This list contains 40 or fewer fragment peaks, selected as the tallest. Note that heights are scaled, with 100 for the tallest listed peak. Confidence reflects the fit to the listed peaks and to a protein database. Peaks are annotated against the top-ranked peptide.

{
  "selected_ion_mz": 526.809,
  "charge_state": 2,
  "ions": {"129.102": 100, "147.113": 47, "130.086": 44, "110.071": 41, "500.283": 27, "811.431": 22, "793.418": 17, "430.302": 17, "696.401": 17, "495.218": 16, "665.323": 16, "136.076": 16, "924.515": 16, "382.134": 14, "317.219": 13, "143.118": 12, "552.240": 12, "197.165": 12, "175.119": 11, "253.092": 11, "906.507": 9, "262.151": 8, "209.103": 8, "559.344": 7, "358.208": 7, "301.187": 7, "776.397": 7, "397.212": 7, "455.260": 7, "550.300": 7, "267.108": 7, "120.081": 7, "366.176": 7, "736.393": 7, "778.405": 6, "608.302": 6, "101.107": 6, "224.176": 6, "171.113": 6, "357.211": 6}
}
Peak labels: 147.113 = y1 +K; 317.219 = y3 +GI; 430.302 = y4 +L; 559.344 = y5 +E; 696.401 = y6 +H; 811.431 = y7 +D; 924.515 = y8 +L; 357.211 = b3 +KLD; 736.393 = b6 +HEL; 793.418 = b7 +G; 397.212 = b7++; 906.507 = b8 +I; 129.102 = y1-H2O; 130.086 = y1-NH3; 224.176 = b2-H2O; 776.397 = b7-NH3; 101.107 = a1; 143.118 = internal LG-CO; 171.113 = internal LG; 253.092 = internal DH; 267.108 = internal HE; 366.176 = internal LDH; 382.134 = internal DHE; 495.218 = internal LDHE; 110.071 = immonium H
First choice: KLDHELGIK
Confidence in the match: confident, 99%
Matched intensity: 74%
Backbone bonds with an ion: 8 of 8
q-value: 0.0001
Source protein: isopentenyl-diphosphate Delta-isomerase (NCU07719, Q7S8S0)
Location: 140-148
Measured neutral mass: 1051.603 Da

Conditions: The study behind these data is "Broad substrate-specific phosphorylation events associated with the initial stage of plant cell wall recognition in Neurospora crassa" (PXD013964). Material from Neurospora crassa was analysed. Conditions of this sample: strain: FGSC 2489; genotype: wild type; medium: Vogel's salts, pre-grown on 2% sucrose; treatment: glucomannodextrins; dose: 2 mM; time: 2 minute. The proteins had been digested by trypsin. The data come from Q Exactive.